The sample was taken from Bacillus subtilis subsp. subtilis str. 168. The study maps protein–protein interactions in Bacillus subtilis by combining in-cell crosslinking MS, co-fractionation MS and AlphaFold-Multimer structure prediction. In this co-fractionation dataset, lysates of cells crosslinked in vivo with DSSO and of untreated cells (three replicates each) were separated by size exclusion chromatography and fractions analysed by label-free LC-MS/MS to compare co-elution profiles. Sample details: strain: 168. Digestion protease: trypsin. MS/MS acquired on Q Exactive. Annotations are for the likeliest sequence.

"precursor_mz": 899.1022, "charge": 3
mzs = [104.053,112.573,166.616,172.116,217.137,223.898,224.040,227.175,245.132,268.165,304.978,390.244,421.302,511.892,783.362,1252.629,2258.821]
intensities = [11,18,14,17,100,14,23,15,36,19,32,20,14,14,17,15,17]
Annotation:
390.24 → y3 +SRK
783.36 → y6 +DYD
1252.63 → y11
245.13 → b2 +ML
217.14 → a2
227.18 → internal LL
104.05 → M immonium
Interpretation: MLASNPDLLMLDEPTTAVDYDSRK
Assignment confidence: 60%
Neutral mass: 2694.285 Da